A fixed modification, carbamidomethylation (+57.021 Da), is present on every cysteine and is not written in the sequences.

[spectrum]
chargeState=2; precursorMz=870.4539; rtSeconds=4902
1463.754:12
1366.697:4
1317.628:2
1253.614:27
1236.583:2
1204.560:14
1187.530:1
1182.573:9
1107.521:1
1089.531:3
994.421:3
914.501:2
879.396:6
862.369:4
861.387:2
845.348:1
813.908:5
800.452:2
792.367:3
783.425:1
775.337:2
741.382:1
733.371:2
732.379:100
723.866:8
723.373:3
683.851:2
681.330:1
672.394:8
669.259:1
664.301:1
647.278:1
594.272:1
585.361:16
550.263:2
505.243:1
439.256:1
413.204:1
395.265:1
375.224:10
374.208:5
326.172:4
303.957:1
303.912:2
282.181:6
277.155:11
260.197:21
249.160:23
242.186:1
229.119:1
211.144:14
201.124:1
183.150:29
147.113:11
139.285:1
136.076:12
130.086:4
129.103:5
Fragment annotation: 147.113 (y1) | 260.197 (y2) | 375.224 (y3) | 585.361 (y5) | 672.394 (y6) | 800.452 (y7) | 914.501 (y8) | 1182.573 (y11) | 1253.614 (y12) | 1366.697 (y13) | 683.851 (y13 2+) | 1463.754 (y14) | 732.379 (y14 2+) | 813.908 (y15 2+) | 277.155 (b2) | 374.208 (b3) | 129.103 (y1-H2O) | 130.086 (y1-NH3) | 242.186 (y2-H2O) | 783.425 (y7-NH3) | 1236.583 (y12-NH3) | 723.373 (y14-H2O 2+) | 723.866 (y14-NH3 2+) | 249.160 (a2) | 183.150 (internal-PI-CO) | 201.124 (internal-ID-CO) | 211.144 (internal-PI) | 229.119 (internal-ID) | 282.181 (internal-PIA) | 326.172 (internal-PID) | 413.204 (internal-SPID) | 439.256 (internal-PIDI) | 550.263 (internal-PIAN[Ammonia-loss]GN) | 136.076 (immonium Y)
Best match: LYPIAN[Ammonia-loss]GNNQSPIDIK [0.35] / LYPIANGN[Ammonia-loss]NQSPIDIK [0.35] / something else [0.30]

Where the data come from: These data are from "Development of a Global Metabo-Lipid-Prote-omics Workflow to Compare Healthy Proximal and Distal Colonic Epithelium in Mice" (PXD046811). The origin of the sample is Mus musculus. Conditions of this sample: genotype: wild type; health: healthy. Digestion protease: trypsin. The measurements used Q Exactive HF-X as the mass spectrometer and HCD for fragmentation.